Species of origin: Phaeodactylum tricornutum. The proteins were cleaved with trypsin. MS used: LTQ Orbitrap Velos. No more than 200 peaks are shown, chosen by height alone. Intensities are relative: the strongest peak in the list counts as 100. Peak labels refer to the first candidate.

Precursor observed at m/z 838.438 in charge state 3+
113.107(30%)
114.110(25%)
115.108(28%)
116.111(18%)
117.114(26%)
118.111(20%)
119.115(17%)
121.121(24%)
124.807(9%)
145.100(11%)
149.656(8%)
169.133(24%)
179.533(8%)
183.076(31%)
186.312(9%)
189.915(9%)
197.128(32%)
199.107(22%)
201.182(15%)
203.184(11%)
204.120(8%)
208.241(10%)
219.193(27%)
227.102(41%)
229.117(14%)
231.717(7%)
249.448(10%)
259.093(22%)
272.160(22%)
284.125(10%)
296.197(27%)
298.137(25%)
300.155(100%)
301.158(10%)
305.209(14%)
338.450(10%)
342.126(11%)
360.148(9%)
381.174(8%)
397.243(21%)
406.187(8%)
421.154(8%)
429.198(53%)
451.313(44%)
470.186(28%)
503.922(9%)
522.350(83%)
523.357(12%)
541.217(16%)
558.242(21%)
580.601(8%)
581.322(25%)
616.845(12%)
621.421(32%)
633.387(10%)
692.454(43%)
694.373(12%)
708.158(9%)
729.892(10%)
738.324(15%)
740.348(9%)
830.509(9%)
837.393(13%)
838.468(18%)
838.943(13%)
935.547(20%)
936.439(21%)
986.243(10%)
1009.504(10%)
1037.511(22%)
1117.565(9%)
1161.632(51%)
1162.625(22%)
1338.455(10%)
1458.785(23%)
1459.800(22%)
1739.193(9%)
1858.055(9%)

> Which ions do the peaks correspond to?
451.31 y(1)+; 522.35 y(2)+; 621.42 y(3)+; 692.45 y(4)+; 935.55 y(7)+; 1161.63 y(9)+; 581.32 y(9)++; 616.85 y(10)++; 1458.79 y(12)+; 729.89 y(12)++; 300.16 b(3)+; 429.20 b(4)+; 558.24 b(5)+; 183.08 b(2)-H2O+; 738.32 b(7)-H2O+; 1037.51 b(10)-H2O+; 272.16 a(3)+; 169.13 int. PV-CO; 197.13 int. PV; 199.11 int. TP; 227.10 int. PE; 229.12 int. VE; 259.09 int. EE; 284.13 int. PEG; 296.20 int. PVV; 298.14 int. PEA; 397.24 int. TPVV; 470.19 int. PEGGE; 113.11 tag reporter; 114.11 tag reporter; 115.11 tag reporter; 116.11 tag reporter; 117.11 tag reporter; 118.11 tag reporter; 119.12 tag reporter; 121.12 tag reporter; 301.16 b(3)+ isotope; 523.36 y(2)+ isotope; 1459.80 y(12)+ isotope

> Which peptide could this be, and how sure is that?
[Acetyl]-SAVEETPVVTPEAPEGGEAVAK[iTRAQ8plex]
Reliability: secure

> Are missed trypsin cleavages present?
There are none.

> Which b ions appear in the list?
b3, b4 and b5.

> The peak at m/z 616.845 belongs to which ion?
m/z 616.845 is labelled y(10)++, which refers to the last 10 residues (APEGGEAVAK), charge 2+.